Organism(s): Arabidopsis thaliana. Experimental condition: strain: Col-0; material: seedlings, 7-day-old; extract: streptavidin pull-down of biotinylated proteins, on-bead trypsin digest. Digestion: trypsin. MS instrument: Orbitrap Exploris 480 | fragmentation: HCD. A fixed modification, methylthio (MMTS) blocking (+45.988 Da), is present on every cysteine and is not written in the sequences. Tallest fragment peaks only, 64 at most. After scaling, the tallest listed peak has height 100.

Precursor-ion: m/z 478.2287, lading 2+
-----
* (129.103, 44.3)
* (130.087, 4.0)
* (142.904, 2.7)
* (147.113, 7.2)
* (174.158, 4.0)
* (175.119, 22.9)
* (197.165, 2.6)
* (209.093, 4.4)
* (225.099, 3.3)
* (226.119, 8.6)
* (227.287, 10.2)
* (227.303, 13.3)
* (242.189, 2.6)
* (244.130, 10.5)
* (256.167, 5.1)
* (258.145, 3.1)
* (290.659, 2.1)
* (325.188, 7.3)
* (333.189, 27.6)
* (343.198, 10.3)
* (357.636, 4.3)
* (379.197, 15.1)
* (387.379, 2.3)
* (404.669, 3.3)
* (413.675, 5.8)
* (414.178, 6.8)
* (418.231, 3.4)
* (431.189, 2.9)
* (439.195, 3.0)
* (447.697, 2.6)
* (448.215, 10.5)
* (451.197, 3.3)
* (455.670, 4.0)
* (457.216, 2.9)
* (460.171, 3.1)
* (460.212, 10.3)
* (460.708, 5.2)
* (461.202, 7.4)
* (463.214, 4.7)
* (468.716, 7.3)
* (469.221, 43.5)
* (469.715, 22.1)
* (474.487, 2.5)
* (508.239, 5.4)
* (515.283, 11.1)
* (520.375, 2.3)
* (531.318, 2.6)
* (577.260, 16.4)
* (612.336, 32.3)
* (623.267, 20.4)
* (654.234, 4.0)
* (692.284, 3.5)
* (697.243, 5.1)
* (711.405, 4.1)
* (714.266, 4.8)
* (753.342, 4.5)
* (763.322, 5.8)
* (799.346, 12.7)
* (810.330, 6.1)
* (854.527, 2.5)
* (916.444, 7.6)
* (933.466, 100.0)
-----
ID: KLDEDASR with a sodium ion in place of a proton (+21.982 Da); the site is not settled
ID confidence: 90%
Protein's organism: Arabidopsis thaliana
Fragment annotation:
-----
* (129.103, 44.3) = n/a
* (130.087, 4.0) = n/a
* (142.904, 2.7) = n/a
* (147.113, 7.2) = n/a
* (174.158, 4.0) = n/a
* (175.119, 22.9) = y1+
* (197.165, 2.6) = n/a
* (209.093, 4.4) = n/a
* (225.099, 3.3) = n/a
* (226.119, 8.6) = n/a
* (227.287, 10.2) = n/a
* (227.303, 13.3) = n/a
* (242.189, 2.6) = b2+
* (244.130, 10.5) = n/a
* (256.167, 5.1) = n/a
* (258.145, 3.1) = n/a
* (290.659, 2.1) = n/a
* (325.188, 7.3) = n/a
* (333.189, 27.6) = y3+
* (343.198, 10.3) = n/a
* (357.636, 4.3) = y6++
* (379.197, 15.1) = b3+
* (387.379, 2.3) = n/a
* (404.669, 3.3) = n/a
* (413.675, 5.8) = n/a
* (414.178, 6.8) = y7++
* (418.231, 3.4) = n/a
* (431.189, 2.9) = y4-NH3+
* (439.195, 3.0) = n/a
* (447.697, 2.6) = n/a
* (448.215, 10.5) = y4+
* (451.197, 3.3) = n/a
* (455.670, 4.0) = n/a
* (457.216, 2.9) = n/a
* (460.171, 3.1) = n/a
* (460.212, 10.3) = n/a
* (460.708, 5.2) = n/a
* (461.202, 7.4) = n/a
* (463.214, 4.7) = n/a
* (468.716, 7.3) = n/a
* (469.221, 43.5) = precursor-H2O++
* (469.715, 22.1) = precursor-NH3++
* (474.487, 2.5) = n/a
* (508.239, 5.4) = b4+
* (515.283, 11.1) = n/a
* (520.375, 2.3) = n/a
* (531.318, 2.6) = n/a
* (577.260, 16.4) = y5+
* (612.336, 32.3) = n/a
* (623.267, 20.4) = b5+
* (654.234, 4.0) = n/a
* (692.284, 3.5) = n/a
* (697.243, 5.1) = y6-NH3+
* (711.405, 4.1) = n/a
* (714.266, 4.8) = y6+
* (753.342, 4.5) = n/a
* (763.322, 5.8) = b7-H2O+
* (799.346, 12.7) = n/a
* (810.330, 6.1) = y7-NH3+
* (854.527, 2.5) = n/a
* (916.444, 7.6) = n/a
* (933.466, 100.0) = n/a
-----